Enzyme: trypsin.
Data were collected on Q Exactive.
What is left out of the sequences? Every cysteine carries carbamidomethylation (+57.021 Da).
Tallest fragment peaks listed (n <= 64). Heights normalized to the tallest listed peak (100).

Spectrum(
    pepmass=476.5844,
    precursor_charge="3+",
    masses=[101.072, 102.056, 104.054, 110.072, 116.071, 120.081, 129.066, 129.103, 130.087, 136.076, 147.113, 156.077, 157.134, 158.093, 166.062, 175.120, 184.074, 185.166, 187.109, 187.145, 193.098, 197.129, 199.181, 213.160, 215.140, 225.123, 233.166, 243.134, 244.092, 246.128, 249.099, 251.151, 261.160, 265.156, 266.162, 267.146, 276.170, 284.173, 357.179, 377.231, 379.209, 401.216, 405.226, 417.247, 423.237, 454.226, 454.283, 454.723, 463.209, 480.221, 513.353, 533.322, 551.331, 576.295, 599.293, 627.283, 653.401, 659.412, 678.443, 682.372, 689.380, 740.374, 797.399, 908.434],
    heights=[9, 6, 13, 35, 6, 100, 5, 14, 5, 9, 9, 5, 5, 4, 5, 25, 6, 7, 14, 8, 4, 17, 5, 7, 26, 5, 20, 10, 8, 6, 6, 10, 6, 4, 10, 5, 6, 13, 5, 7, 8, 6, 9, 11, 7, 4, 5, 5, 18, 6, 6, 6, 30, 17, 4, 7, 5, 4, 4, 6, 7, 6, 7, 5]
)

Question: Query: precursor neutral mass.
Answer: Taking the proton mass 1.00728 off the m/z and then multiplying by 3 gives 1426.731 Da.

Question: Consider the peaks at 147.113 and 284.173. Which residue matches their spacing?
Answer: The gap comes to 137.060. The residue that fits is histidine (H), residue mass 137.059.

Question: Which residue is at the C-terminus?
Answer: Lysine, i.e. K.

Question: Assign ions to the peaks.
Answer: y1 = 147.11; y2 = 284.17; y4 = 454.28; y5 = 551.33; y5++ = 276.17; y6 = 682.37; y7 = 797.40; b2 = 243.13; y1-H2O = 129.10; y1-NH3 = 130.09; y2-H2O = 266.16; y2-NH3 = 267.15; y8-NH3 = 908.43; y8-H2O++ = 454.23; y8-NH3++ = 454.72; b2-H2O = 225.12; a1 = 102.06; a2 = 215.14; internal LF-CO = 233.17; internal QD = 244.09; internal LH = 251.15; internal LF = 261.16; internal IQD = 357.18; internal PGLH = 405.23; Q immonium = 101.07; M immonium = 104.05; H immonium = 110.07; F immonium = 120.08

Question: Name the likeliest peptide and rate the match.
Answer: ELFIQDMPGLHK (prob. 0.99)

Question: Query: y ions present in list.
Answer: y1, y2, y4, y5, y6 and y7.